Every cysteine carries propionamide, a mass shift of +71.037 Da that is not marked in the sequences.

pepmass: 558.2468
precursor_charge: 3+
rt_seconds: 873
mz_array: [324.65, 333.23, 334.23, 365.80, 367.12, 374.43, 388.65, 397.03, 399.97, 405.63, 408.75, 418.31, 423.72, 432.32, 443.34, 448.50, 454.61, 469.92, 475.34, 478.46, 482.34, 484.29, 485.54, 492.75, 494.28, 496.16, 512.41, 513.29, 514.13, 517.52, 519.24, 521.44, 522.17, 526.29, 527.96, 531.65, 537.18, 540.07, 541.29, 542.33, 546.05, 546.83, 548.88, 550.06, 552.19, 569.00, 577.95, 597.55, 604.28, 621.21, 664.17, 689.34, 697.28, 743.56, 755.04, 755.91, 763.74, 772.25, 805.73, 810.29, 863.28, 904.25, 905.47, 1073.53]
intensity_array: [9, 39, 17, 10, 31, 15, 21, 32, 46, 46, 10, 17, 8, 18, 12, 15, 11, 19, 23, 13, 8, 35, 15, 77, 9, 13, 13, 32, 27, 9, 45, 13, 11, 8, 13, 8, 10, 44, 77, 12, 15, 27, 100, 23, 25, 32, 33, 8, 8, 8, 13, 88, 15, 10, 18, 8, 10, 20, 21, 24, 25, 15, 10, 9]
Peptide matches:
1) AHDENNECGIGDTVK | fairly high, 90%
Mods: only the fixed ones; Elemental formula: C66H105N21O28S; Bond coverage: 5 of 14; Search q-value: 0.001; Source protein: Small ribosomal subunit protein uS17 (rpsQ, A0A4P9C8B3); Location: 48-62; Precursor neutral mass: 1671.719 Da
Annotated peaks:
y7	689.34
b8++	492.75
b7++	405.63
y5	519.24
b10++	577.95
y8	863.28
b7	810.29
y8++	432.32
b9++	521.44
b6-NH3 or b12++	664.17
b14++	763.74

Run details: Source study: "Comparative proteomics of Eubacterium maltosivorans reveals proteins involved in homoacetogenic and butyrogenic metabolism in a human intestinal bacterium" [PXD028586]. Source organism: Eubacterium maltosivorans. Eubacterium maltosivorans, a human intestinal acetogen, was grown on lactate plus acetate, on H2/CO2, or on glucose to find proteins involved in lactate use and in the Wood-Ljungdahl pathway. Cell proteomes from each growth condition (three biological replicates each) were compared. Experimental condition: material: cells; time: late exponential phase. The digestion used trypsin. MS/MS on LTQ Orbitrap, fragmentation by CID. Fragments were measured at unit resolution, so match them within 0.5 m/z.